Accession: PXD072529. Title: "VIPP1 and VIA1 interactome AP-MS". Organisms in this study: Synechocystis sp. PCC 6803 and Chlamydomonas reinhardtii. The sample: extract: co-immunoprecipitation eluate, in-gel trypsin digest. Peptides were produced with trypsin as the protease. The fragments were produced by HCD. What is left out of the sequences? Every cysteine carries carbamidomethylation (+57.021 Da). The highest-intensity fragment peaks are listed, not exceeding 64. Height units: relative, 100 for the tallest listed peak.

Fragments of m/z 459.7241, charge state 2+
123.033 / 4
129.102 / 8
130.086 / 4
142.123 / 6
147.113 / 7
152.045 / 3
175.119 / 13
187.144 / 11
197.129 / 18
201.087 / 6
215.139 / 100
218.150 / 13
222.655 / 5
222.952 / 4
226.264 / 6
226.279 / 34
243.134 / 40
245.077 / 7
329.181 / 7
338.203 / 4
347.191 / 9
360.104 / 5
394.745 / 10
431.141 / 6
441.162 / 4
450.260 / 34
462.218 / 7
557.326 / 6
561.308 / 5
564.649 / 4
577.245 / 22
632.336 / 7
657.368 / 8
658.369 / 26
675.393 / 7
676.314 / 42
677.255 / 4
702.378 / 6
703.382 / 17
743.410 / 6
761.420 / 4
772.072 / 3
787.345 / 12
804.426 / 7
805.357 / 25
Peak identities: 147.113 is y1 | 218.150 is y2 | 347.191 is y3 | 462.218 is y4 | 577.245 is y5 | 676.314 is y6 | 805.357 is y7 | 243.134 is b2 | 129.102 is y1-H2O | 130.086 is y1-NH3 | 329.181 is y3-H2O | 787.345 is y7-H2O | 215.139 is a2 | 201.087 is int(EA) | 245.077 is int(DE) | 360.104 is int(DDE) | 431.141 is int(DDEA)
Top candidate: LEVDDEAK
Chance of being right: 99%
Formula: C38H63N9O17 | Precursor mass error: -0.6 ppm | Intensity explained: 54% | Bond coverage: 7 of 7 | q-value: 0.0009 | Precursor neutral mass: 917.434 Da